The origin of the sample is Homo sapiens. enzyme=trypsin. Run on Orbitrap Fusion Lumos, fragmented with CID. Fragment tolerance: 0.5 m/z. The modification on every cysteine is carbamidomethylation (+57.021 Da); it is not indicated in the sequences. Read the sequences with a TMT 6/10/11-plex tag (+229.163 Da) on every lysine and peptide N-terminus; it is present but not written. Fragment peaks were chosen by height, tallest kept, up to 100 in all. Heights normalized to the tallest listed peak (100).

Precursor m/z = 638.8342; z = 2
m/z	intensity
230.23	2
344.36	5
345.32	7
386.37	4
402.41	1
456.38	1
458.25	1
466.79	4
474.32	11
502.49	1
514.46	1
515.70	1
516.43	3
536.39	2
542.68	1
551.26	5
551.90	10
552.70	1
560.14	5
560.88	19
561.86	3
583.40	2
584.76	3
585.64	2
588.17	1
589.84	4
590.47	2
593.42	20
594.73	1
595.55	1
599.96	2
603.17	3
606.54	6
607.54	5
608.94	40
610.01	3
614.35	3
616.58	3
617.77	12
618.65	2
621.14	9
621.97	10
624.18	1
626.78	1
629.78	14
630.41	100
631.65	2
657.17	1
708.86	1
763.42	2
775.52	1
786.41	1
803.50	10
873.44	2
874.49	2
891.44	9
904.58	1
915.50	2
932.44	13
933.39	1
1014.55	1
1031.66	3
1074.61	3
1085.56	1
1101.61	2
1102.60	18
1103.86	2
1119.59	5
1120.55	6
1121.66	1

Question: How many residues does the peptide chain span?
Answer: The peptide is 8 residues long.

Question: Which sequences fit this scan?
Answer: {"RQCEEVAR": "firm, 99%"}

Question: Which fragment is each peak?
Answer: 345.32 (y3) | 386.37 (b1) | 466.79 (b5++) | 474.32 (y4) | 551.90 (b7++) | 629.78 (p-H2O++) | 803.50 (b4) | 873.44 (y7-H2O) | 891.44 (y7) | 915.50 (b5-NH3) | 932.44 (b5) | 933.39 (b5 isotope) | 1031.66 (b6) | 1074.61 (a7) | 1102.60 (b7)

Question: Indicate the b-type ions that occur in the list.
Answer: b1, b4, b5, b6 and b7.